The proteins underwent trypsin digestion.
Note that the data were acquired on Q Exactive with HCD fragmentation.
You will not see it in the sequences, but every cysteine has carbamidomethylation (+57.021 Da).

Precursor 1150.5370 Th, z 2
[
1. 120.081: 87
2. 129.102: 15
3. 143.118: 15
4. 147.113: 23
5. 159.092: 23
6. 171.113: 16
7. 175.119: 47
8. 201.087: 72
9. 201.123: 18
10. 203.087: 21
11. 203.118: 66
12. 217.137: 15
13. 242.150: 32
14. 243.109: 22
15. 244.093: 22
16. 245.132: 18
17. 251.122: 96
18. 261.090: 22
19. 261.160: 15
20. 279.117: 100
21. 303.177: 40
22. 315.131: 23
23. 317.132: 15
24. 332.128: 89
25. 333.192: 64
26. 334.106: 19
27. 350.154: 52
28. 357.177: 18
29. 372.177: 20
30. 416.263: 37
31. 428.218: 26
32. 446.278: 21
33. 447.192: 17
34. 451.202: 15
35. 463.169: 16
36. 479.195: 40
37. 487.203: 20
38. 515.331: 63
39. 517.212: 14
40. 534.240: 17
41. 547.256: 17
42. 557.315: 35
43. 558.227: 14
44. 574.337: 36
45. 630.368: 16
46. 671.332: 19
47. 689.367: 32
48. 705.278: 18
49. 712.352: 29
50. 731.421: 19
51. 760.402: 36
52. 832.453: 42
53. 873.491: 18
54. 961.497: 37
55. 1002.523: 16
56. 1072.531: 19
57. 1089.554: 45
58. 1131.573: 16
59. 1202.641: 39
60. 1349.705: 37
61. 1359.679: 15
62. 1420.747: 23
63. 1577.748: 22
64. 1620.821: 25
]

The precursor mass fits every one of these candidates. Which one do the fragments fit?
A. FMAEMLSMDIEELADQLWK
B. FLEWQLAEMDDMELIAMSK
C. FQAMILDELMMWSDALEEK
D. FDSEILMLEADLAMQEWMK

Option: A; peptide: FMAEMLSMDIEELADQLWK.

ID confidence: high, 99%
Marked peaks: immonium F = 120.081, y1-H2O = 129.102, y1 = 147.113, immonium W = 159.092, a2 = 251.122, b2 = 279.117, int(ADQ) = 315.131, int(MAE) = 332.128, y2 = 333.192, int(SMD) = 334.106, b3 = 350.154, int(DQL) = 357.177, int(IEE) = 372.177, y3 = 446.278, int(LSMD) = 447.192, a4 = 451.202, int(MAEM) = 463.169, b4 = 479.195, int(DIEE) = 487.203, y4-NH3 = 557.315, y4 = 574.337, y11-H2O++ = 671.332, y5 = 689.367, y6 = 760.402, y7 = 873.491, y8 = 1002.523, y9 = 1131.573, y11 = 1359.679, y13 = 1577.748